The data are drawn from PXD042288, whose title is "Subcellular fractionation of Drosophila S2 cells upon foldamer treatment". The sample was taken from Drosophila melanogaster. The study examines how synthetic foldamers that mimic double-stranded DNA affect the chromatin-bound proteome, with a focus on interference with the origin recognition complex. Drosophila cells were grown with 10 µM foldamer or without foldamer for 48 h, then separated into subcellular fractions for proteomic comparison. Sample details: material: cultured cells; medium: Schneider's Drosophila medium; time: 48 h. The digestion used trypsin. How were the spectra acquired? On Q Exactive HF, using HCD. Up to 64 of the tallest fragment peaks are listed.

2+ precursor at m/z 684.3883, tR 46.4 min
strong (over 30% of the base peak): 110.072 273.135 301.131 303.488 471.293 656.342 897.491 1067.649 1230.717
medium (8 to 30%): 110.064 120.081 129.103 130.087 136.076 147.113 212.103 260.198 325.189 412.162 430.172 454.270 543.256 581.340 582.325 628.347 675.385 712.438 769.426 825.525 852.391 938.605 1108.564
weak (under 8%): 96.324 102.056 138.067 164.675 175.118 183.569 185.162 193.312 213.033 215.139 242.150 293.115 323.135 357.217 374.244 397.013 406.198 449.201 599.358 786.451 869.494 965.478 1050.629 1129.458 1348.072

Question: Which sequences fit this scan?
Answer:
- HYELLLQPNLK (0.99)

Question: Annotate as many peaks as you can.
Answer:
* 102.056 = immonium E
* 110.072 = immonium H
* 129.103 = y(1)-H2O+
* 130.087 = y(1)-NH3+
* 136.076 = immonium Y
* 147.113 = y(1)+
* 212.103 = int(PN)
* 242.150 = int(LQ)
* 260.198 = y(2)+
* 273.135 = a(2)+
* 293.115 = int(YE)
* 301.131 = b(2)+
* 325.189 = int(PNL)
* 357.217 = y(3)-NH3+
* 374.244 = y(3)+
* 406.198 = int(YEL)
* 412.162 = b(3)-H2O+
* 430.172 = b(3)+
* 454.270 = y(4)-NH3+
* 471.293 = y(4)+
* 543.256 = b(4)+
* 582.325 = y(5)-NH3+
* 599.358 = y(5)+
* 628.347 = a(5)+
* 656.342 = b(5)+
* 675.385 = parent-H2O++
* 712.438 = y(6)+
* 769.426 = b(6)+
* 825.525 = y(7)+
* 869.494 = a(7)+
* 897.491 = b(7)+
* 938.605 = y(8)+
* 1050.629 = y(9)-NH3+
* 1067.649 = y(9)+
* 1230.717 = y(10)+

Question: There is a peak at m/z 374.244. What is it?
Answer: m/z 374.244: y(3)+, the last 3 residues (NLK), charge 1+.

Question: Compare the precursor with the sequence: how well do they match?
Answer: Theoretical m/z 684.3877; mass error +0.8 ppm.

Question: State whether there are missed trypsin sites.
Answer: Zero.

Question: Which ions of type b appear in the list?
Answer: b2, b3, b4, b5, b6 and b7.